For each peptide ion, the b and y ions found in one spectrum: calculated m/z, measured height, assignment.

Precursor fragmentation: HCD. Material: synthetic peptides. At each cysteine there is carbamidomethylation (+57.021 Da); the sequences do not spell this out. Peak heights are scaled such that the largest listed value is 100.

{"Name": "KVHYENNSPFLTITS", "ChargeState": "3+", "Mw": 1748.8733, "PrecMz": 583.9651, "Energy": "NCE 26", "mass_to_charge": [106.050,207.098,228.171,320.182,329.171,365.230,443.214,486.730,528.293,535.257,608.791,657.336,665.333,715.857,771.378,772.399,778.435,822.923,885.421,972.453,1216.575,1329.659], "relInt": [22,90,1,1,1,6,9,28,4,9,33,6,52,100,3,24,3,13,4,12,3,3], "label": ["y_1","y_2","b_2","y_3","b_5^2","b_3","b_7^2","b_8^2","b_4","b_9^2","b_10^2","b_5","b_11^2","b_12^2","b_6","b_13^2","y_7","b_14^2","b_7","b_8","b_10","b_11"]}

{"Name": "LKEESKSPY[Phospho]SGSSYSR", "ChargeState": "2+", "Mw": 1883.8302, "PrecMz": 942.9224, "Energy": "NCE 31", "mass_to_charge": [175.119,242.186,262.151,371.229,500.271,587.304,656.300,715.398,743.332,802.430,822.333,886.380,1083.414,1170.446,1298.541,1385.573], "relInt": [4,7,5,7,5,15,5,56,13,29,20,17,100,93,13,16], "label": ["y_1","b_2","y_2","b_3","b_4","b_5","y_6","b_6","y_7","b_7","y_14^2","y_15^2","y_9","y_10","y_11","y_12"]}

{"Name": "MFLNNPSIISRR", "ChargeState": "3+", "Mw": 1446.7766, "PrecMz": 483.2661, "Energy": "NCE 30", "mass_to_charge": [175.119,279.116,414.756,471.778,528.799,531.336,585.341,658.875,828.505], "relInt": [3,9,10,8,36,1,100,66,3], "label": ["y_1","b_2","y_7^2","y_8^2","y_9^2","y_4","y_10^2","y_11^2","y_7"]}

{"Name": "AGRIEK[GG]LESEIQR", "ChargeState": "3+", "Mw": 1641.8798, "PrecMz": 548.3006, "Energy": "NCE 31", "mass_to_charge": [129.066,175.119,285.167,303.178,385.219,398.251,416.262,441.761,506.283,527.294,545.304,549.799,558.804,614.320,623.325,632.336,670.862,757.918,761.379,769.432,786.429,874.463,882.516,1011.558], "relInt": [1,9,6,11,18,5,20,16,12,32,25,4,4,7,1,100,1,1,67,20,3,17,6,3], "label": ["b_2","y_1","b_3","y_2","b_6^2","b_4","y_3","b_7^2","b_8^2","b_5","y_4","b_9^2","y_8^2","b_10^2","y_9^2","y_5","b_11^2","y_11^2","y_6","b_6","y_12^2","y_7","b_7","b_8"]}

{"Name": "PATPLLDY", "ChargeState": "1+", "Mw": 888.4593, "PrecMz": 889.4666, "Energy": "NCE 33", "mass_to_charge": [169.097,182.081,270.145,297.108,367.198,410.192,480.282,523.276,593.366,620.329,708.393,721.377], "relInt": [29,11,57,16,4,22,35,4,18,100,12,12], "label": ["b_2","y_1","b_3","y_2","b_4","y_3","b_5","y_4","b_6","y_5","b_7","y_6"]}

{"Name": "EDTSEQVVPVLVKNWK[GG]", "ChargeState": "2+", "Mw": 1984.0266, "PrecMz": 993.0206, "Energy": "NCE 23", "mass_to_charge": [261.156,346.124,433.157,447.235,562.199,689.373,690.258,788.441,789.326,870.986,888.395,901.525,928.499,1084.516,1097.647,1196.715,1295.783,1423.842,1538.806,1724.885], "relInt": [9,1,2,6,4,16,7,6,28,5,35,8,1,3,100,24,8,3,2,2], "label": ["y_1","b_3","b_4","y_2","b_5","y_4","b_6","y_5","b_7","y_14^2","b_8","y_6","y_15^2","b_10","y_8","y_9","y_10","y_11","b_14","b_15"]}

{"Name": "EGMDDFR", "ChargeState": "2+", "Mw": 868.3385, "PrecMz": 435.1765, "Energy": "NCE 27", "mass_to_charge": [175.119,187.071,322.187,342.145,370.655,437.214,552.241,683.282,740.303], "relInt": [16,6,100,10,1,47,100,19,13], "label": ["y_1","b_2","y_2","y_5^2","y_6^2","y_3","y_4","y_5","y_6"]}

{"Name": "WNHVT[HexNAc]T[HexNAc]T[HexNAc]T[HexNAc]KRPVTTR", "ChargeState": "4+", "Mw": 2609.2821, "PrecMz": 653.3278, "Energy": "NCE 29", "mass_to_charge": [175.119,301.130,429.269,438.188,537.257,573.336,733.396], "relInt": [14,31,3,100,61,7,40], "label": ["y_1","b_2","y_7^2","b_3","b_4","y_5","y_9^2"]}

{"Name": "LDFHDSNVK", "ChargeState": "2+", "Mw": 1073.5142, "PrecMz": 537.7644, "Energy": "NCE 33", "mass_to_charge": [147.113,229.118,246.181,350.175,358.156,360.224,376.187,423.709,447.256,481.222,513.246,562.283,628.273,699.342,715.305,829.348,846.410,928.416,961.437], "relInt": [66,31,46,100,2,6,2,86,32,56,8,75,15,64,5,29,27,10,21], "label": ["y_1","b_2","y_2","y_6^2","b_6^2","y_3","b_3","y_7^2","y_4","y_8^2","b_4","y_5","b_5","y_6","b_6","b_7","y_7","b_8","y_8"]}

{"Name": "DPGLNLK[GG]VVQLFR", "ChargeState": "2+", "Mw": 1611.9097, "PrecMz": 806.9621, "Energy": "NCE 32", "mass_to_charge": [175.119,213.087,270.108,322.187,383.193,435.271,497.235,558.848,563.330,610.320,615.870,662.398,672.411,700.922,749.449,761.467,852.457,951.526,1003.605,1050.594,1116.689,1230.732,1343.816,1400.837], "relInt": [16,20,65,17,23,19,22,6,35,22,7,54,4,8,94,84,9,5,84,4,52,100,8,17], "label": ["y_1","b_2","b_3","y_2","b_4","y_3","b_5","y_8^2","y_4","b_6","y_9^2","y_5","y_10^2","y_11^2","y_12^2","y_6","b_7","b_8","y_7","b_9","y_8","y_9","y_10","y_11"]}

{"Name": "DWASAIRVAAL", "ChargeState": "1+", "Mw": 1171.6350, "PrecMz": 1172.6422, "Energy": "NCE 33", "mass_to_charge": [302.114,373.151,460.183,529.346,531.220,642.430,644.304,713.467,800.405,899.473,970.510,1041.548,1057.615], "relInt": [6,8,6,4,10,2,7,3,11,4,3,7,100], "label": ["b_2","b_3","b_4","y_5","b_5","y_6","b_6","y_7","b_7","b_8","b_9","b_10","y_10"]}